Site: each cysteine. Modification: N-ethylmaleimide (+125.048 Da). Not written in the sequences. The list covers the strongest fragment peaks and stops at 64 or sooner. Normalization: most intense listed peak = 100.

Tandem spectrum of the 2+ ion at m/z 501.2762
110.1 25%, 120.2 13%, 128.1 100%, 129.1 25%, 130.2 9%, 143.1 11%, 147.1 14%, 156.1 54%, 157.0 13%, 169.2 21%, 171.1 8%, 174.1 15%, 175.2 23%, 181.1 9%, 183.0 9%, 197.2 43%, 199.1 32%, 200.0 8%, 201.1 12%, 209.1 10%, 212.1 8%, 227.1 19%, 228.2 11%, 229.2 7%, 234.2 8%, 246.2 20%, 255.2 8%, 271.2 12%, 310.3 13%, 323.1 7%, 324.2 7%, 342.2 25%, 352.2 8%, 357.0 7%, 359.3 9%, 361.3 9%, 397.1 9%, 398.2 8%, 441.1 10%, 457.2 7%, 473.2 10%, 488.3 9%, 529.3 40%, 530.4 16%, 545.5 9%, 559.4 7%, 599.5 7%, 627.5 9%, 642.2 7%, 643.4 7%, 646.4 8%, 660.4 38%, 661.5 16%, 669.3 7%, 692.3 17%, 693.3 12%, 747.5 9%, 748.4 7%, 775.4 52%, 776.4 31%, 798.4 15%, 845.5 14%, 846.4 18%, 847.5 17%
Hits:
#1 [+42.0106]-LADMGIAIR, 85%
#2 something unlisted, 15%
Modified residues: acetylation on the N-terminus
Elemental formula: C43H76N12O13S
Calculated mass: 1000.5376 Da
Bonds covered: 6 of 8
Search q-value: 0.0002
Observed mass: 1000.538 Da
Peak identities: y1 175.2; y3 359.3; y5 529.3; y6 660.4; y7 775.4; y8 846.4; b1 156.1; b2 227.1; b3 342.2; b4 473.2; y2-NH3 271.2; b2-H2O 209.1; b3-H2O 324.2; a1 128.1; a2 199.1; y5 iso1 530.4; y6 iso1 661.5; y7 iso1 776.4

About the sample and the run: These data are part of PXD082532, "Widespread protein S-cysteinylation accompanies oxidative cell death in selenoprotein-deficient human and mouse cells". The study covers Homo sapiens and Mus musculus. The study asks whether disrupting selenocysteine metabolism upstream of GPX4 drives oxidative cell death, measuring protein S-cysteinylation. PSTK-knockout human HT-1080 cells and Txnrd1-knockout mouse Pfa1 cells were treated with or without buthionine sulfoximine to deplete glutathione, in the presence of liproxstatin-1, and cysteinylated, NEM-capped and unmodified cysteines were quantified in the same run. Conditions of this sample: extract: in-gel tryptic digest. Protease used: trypsin. Acquisition details: instrument Orbitrap Fusion Lumos, fragmentation HCD. Low-resolution MS/MS; allow 0.5 m/z on fragment masses.